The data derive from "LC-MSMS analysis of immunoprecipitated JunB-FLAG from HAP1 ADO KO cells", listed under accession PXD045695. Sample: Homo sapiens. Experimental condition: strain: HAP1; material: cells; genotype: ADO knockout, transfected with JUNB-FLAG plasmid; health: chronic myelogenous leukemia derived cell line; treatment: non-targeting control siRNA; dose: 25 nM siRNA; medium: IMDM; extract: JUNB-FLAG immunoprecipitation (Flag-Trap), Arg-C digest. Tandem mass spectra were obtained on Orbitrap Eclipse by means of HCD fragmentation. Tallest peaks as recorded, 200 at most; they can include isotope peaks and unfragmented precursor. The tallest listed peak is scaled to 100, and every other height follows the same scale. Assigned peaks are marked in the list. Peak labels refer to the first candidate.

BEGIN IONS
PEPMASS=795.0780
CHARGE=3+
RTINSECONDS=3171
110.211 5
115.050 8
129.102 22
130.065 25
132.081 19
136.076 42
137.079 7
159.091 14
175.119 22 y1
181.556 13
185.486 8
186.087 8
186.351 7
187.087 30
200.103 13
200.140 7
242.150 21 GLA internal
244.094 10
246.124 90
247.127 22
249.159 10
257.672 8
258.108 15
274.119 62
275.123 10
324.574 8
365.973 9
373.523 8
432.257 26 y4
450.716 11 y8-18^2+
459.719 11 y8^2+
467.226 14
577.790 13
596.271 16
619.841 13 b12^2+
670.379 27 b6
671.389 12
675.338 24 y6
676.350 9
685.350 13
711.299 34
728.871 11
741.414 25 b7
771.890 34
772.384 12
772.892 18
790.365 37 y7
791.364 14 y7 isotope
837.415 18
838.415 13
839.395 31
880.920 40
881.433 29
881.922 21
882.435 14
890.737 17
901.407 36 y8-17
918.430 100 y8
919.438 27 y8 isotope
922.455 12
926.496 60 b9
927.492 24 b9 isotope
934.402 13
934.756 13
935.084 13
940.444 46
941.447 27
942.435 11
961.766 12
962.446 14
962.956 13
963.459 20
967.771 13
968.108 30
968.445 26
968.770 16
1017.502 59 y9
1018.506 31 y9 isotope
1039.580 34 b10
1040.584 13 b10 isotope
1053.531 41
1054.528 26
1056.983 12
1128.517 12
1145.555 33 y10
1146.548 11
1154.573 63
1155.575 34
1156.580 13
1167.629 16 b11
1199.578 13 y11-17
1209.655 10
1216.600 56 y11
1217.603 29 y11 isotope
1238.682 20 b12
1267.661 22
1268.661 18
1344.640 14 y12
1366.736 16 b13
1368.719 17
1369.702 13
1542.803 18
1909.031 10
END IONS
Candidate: KELEGLAGQLQAQVQDNEGLSR - confident, 99%
Molecular formula: C99H167N31O37 | Monoisotopic mass: 2382.2139 Da | Precursor error: -0.7 ppm | Share of listed intensity explained: 36% | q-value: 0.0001 | Protein match: Golgin subfamily A member 2 (GOLGA2, Q08379) | Taxon: Homo sapiens | Precursor neutral mass: 2382.212 Da